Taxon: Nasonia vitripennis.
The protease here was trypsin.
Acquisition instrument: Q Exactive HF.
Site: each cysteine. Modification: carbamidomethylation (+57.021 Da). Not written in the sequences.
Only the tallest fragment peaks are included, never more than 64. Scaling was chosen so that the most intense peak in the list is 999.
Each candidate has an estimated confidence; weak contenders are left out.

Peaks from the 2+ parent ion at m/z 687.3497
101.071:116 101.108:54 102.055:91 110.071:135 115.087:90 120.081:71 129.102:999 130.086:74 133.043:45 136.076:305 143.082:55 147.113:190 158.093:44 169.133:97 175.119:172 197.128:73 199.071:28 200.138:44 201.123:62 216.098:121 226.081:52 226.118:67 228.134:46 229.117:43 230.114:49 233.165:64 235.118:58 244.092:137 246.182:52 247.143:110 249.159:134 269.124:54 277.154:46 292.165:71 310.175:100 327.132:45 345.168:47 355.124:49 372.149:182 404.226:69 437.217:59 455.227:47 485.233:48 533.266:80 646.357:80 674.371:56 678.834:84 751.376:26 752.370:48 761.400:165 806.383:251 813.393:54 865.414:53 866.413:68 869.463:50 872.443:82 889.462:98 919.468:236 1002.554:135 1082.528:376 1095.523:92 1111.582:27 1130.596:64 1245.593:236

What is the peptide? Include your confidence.
1. KYYICIEGTAR	confident

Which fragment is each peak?
  175.119 y(1)
  404.226 y(4)
  533.266 y(5)
  646.357 y(6)
  806.383 y(7)
  919.468 y(8)
  1082.528 y(9)
  1245.593 y(10)
  292.165 b(2)
  455.227 b(3)
  158.093 y(1)-NH3
  437.217 b(3)-H2O
  101.108 a(1)
  678.834 p-NH3++
  230.114 GTA internal
  102.055 E immonium
  133.043 C(cam) immonium
  136.076 Y immonium
Likely co-fragmented peptide: NEQLQSGLEEVK, charge 2, m/z 687.35; its peaks: y(1) 147.113, b(2) 244.092, y(2) 246.182, b(3) 372.149, b(4) 485.233, y(6) 674.371, y(7) 761.400, y(8) 889.462